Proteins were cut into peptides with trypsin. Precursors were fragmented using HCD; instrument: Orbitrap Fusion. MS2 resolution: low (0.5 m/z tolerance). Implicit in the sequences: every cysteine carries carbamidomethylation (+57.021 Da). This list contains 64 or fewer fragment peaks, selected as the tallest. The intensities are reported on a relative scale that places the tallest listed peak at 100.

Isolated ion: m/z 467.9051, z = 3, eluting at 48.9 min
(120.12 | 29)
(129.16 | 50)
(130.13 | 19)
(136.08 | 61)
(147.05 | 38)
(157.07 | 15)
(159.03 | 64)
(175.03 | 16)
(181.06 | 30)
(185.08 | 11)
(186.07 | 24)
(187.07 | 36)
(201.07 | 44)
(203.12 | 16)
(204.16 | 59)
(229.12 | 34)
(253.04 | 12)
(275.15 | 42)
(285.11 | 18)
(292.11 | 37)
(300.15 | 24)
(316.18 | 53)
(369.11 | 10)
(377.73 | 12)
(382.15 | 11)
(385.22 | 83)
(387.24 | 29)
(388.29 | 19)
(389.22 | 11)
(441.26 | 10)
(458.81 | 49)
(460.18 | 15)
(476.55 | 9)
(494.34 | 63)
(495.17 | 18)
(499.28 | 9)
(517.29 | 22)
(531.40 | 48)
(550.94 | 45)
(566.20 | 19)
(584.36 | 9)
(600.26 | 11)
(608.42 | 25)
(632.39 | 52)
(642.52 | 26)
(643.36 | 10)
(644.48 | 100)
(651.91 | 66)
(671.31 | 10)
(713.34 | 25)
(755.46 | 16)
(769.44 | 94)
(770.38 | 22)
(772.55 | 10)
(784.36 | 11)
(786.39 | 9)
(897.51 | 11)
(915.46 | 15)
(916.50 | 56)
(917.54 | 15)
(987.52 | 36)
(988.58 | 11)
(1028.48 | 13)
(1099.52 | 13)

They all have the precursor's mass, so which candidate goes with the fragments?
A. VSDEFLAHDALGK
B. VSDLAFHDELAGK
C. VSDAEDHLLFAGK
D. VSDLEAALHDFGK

B.

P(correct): 99%
Fragment assignments: 769.44 = y7; 385.22 = y7(2+); 651.91 = y12(2+); 159.03 = a2; 494.34 = y9(2+); 204.16 = y2; 916.50 = y8; 632.39 = y6; 129.16 = y1-H2O; 458.81 = y8(2+); 550.94 = y10(2+); 275.15 = y3; 147.05 = y1; 987.52 = y9; 187.07 = b2; 120.12 = immonium F; 387.24 = a4; 608.42 = y11(2+); 517.29 = y5; 388.29 = y4; 917.54 = y8 iso1; 988.58 = y9 iso1